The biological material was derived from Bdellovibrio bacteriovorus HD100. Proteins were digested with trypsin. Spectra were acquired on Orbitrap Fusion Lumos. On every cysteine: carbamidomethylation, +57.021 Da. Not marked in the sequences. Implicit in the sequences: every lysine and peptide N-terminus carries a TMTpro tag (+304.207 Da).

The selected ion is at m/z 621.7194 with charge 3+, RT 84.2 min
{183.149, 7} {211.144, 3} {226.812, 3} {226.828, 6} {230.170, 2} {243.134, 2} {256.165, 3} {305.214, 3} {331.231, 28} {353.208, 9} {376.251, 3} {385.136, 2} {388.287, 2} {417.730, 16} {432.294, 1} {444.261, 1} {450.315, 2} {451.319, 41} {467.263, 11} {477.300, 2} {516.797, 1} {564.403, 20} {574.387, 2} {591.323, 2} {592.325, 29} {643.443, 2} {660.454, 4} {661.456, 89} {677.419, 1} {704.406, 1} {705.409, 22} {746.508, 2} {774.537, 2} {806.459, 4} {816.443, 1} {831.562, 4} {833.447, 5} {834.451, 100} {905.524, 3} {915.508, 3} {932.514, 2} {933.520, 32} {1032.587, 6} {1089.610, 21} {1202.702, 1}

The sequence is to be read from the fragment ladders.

A precursor at m/z 621.7194 with charge 3+ means a neutral mass of 1862.136 Da.

y fragments, read from the C-terminus, starting with one water and one proton (19.018):
y1 451.319: +432.301 = K(+304.21)
y2 564.403: +113.084 = L/I
y3 661.456: +97.053 = P
y4 774.537: +113.081 = L/I
y5 831.562: +57.025 = G
From the final y ion to the full peptide (MH+): 1031.58 = an unread stretch

Starting from a proton (1.007), the b series reads from the N-terminus:
b1 376.251: +375.244 = A with the terminal +304.21
b2 477.300: +101.049 = T
b3 592.325: +115.025 = D
b4 705.409: +113.084 = L/I
b5 834.451: +129.042 = E
b6 933.520: +99.069 = V
b7 1032.587: +99.067 = V
b8 1089.610: +57.023 = G
b9 1202.702: +113.092 = L/I
From: last b ion; to: whole peptide (MH+ - H2O); difference: 642.43 = an unread stretch

Matched peptide: ATDLEVVGIPLK. Calculated mass: 1862.137 Da. Telling L from I takes more than these masses.

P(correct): 99%
Fragment ions: [(834.451, "b5"), (661.456, "y3"), (451.319, "y1"), (933.520, "b6"), (592.325, "b3"), (331.231, "y3^2+"), (705.409, "b4"), (1089.610, "b8"), (564.403, "y2"), (183.149, "int(IP-28)"), (1032.587, "b7"), (831.562, "y5"), (806.459, "a5"), (905.524, "a6"), (376.251, "b1"), (305.214, "intact tag"), (915.508, "b6-18"), (211.144, "int(IP)"), (256.165, "int(VVG)"), (774.537, "y4"), (243.134, "int(LE)"), (477.300, "b2"), (643.443, "y3-18"), (816.443, "b5-18"), (1202.702, "b9"), (677.419, "a4")]